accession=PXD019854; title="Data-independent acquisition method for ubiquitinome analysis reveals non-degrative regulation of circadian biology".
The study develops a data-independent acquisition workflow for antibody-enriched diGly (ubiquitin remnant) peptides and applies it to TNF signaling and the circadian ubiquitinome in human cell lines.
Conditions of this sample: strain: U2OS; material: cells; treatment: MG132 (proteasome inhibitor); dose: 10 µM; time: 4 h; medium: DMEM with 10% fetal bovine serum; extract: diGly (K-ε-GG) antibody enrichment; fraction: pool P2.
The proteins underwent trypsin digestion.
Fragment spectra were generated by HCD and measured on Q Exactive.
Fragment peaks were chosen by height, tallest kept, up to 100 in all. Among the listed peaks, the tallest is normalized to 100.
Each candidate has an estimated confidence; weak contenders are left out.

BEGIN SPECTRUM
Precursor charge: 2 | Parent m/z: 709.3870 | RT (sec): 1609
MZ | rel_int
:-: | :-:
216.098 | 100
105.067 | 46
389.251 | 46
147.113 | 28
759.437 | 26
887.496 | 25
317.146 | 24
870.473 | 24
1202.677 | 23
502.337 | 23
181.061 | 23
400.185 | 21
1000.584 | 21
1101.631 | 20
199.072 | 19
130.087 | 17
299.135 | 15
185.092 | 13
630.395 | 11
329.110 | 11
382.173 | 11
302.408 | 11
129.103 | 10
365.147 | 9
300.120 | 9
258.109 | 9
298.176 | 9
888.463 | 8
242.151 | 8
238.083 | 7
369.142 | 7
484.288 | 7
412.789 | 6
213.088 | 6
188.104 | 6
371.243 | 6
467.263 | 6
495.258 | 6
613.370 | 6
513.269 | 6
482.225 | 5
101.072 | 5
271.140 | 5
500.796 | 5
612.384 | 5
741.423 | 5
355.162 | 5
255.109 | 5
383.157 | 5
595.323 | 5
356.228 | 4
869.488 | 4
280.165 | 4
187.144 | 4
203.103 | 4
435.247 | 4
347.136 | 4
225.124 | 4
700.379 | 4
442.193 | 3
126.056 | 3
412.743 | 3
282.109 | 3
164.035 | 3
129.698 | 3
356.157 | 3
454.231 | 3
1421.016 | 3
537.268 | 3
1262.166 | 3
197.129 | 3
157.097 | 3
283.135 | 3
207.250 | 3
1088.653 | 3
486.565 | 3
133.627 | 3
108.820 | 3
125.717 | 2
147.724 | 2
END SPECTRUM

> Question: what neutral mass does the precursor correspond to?
Computed: 1416.759 Da. Method: (m/z − 1.00728) × 2.

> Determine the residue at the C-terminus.
The residue is lysine (K).

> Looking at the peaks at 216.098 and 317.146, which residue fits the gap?
Gap: 101.048 | Match: threonine (T) | Residue mass: 101.048

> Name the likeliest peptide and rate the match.
SQTTLQEQLK[+114.0429]K, probability 99%

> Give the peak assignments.
101.072 -> immonium Q | 129.103 -> y1-H2O | 130.087 -> y1-NH3 | 147.113 -> y1 | 185.092 -> int(TT-H2O) | 188.104 -> a2 | 199.072 -> b2-NH3 | 203.103 -> int(TT) | 216.098 -> b2 | 242.151 -> int(LQ) | 258.109 -> int(QE) | 299.135 -> b3-H2O | 300.120 -> b3-NH3 | 317.146 -> b3 | 356.228 -> int(LK[+114.0429]) | 371.243 -> y2-H2O | 389.251 -> y2 | 400.185 -> b4-H2O | 435.247 -> y6-H2O^2 | 484.288 -> int(QLK[+114.0429]) | 500.796 -> y7^2 | 502.337 -> y3 | 513.269 -> b5-H2O | 612.384 -> y4-H2O | 613.370 -> y4-NH3 | 630.395 -> y4 | 700.379 -> p-H2O^2 | 741.423 -> y5-H2O | 759.437 -> y5 | 869.488 -> y6-H2O | 870.473 -> y6-NH3 | 887.496 -> y6 | 1000.584 -> y7 | 1101.631 -> y8 | 1202.677 -> y9